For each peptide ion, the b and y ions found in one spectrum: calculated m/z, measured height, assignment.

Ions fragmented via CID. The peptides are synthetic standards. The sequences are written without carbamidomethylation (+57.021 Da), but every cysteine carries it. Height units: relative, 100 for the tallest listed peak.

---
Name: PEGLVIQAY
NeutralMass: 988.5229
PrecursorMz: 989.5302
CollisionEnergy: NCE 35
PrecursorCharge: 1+
mz: [284.124,381.177,397.208,494.261,496.277,593.329,609.361,737.419,763.435,808.456]
i: [6,6,21,5,50,4,69,58,10,100]
annotation: ["b3","y3","b4","y4","b5","y5","b6","b7","y7","b8"]

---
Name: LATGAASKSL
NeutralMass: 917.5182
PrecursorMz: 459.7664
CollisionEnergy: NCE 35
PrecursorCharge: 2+
mz: [132.102,185.128,219.134,286.176,288.671,343.198,347.229,350.703,367.706,394.219,403.224,414.235,434.261,485.272,505.298,572.304,576.335,633.357,700.399,734.404,787.431,805.441]
i: [4,33,33,20,2,14,13,4,67,23,11,32,33,14,54,10,29,41,60,100,62,8]
annotation: ["y1","b2","y2","b3","y6++","b4","y3","b8++","y8++","b9++","y9++","b5","y4","b6","y5","b7","y6","y7","b8","y8","b9","y9"]

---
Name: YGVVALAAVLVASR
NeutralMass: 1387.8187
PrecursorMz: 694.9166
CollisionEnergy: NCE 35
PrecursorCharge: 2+
mz: [262.151,320.160,333.188,358.227,393.745,419.229,432.257,450.287,485.806,490.266,535.340,545.341,584.874,603.350,613.385,644.409,674.387,715.446,745.424,786.483,844.493,899.567,957.577,970.604,1056.645,1069.673,1127.682,1214.714,1225.763]
i: [26,15,34,2,2,16,100,9,4,15,3,52,4,48,24,52,52,77,37,76,46,47,76,74,35,5,47,16,5]
annotation: ["y2","b3","y3","y7++","y8++","b4","y4","y9++","y10++","b5","y11++","y5","y12++","b6","y13++","y6","b7","y7","b8","y8","b9","y9","b10","y10","b11","y11","b12","b13","y13"]

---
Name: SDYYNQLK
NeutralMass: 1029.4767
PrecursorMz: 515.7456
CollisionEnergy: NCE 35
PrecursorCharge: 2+
mz: [147.113,203.066,260.197,366.130,388.255,414.716,472.230,502.298,529.193,643.236,665.362,771.294,828.425,884.378,943.452]
i: [2,23,9,24,6,47,4,38,6,3,66,5,100,11,2]
annotation: ["y1","b2","y2","b3","y3","y6++","y7++","y4","b4","b5","y5","b6","y6","b7","y7"]

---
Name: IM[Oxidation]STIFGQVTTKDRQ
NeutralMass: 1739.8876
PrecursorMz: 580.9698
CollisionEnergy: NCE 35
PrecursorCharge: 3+
mz: [261.127,303.178,348.159,488.265,516.775,562.291,590.309,646.852,647.347,697.375,740.891,748.395,814.409]
i: [5,2,1,1,3,1,6,5,5,11,100,3,15]
annotation: ["b2","y2","b3","y8++","y9++","b5","y10++","y11++","y5","y12++","y13++","y6","y14++"]

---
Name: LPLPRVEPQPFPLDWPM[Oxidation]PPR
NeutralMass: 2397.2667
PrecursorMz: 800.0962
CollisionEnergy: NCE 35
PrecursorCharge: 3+
mz: [307.160,324.228,338.729,369.224,400.200,451.777,457.713,514.255,516.260,562.781,564.332,577.382,613.313,636.316,637.866,676.450,684.842,686.393,742.935,748.871,805.493,861.919,893.488,902.546,911.453,914.419,942.014,1015.532,1027.503,1030.604,1038.030,1064.058,1094.572,1124.556,1127.657,1143.099,1271.624,1274.726,1368.677,1371.778]
i: [1,1,1,6,2,1,2,2,26,91,30,4,44,5,93,7,62,24,23,4,7,2,38,2,2,19,3,15,8,61,13,2,8,100,3,2,1,35,8,1]
annotation: ["y5++","b3","b6++","y3","y6++","b8++","y7++","y8++","y4","y9++","b10++","b5","y5","y10++","b11++","b6","y11++","b12++","b13++","y12++","b7","y14++","b15++","b8","y15++","y7","b16++","b17++","y8","b9","y17++","b18++","y18++","y9","b10","y19++","y10","b11","y11","b12"]

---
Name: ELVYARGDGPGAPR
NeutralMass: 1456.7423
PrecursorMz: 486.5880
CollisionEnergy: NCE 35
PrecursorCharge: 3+
mz: [243.134,249.145,272.172,277.656,342.202,343.209,366.706,400.230,441.731,477.249,497.283,554.305,558.781,576.303,608.315]
i: [5,16,3,8,3,3,5,30,25,50,6,5,100,2,33]
annotation: ["b2","y5++","y2","y6++","b3","y3","b6++","y4","y9++","y10++","y5","y6","y11++","b5","y12++"]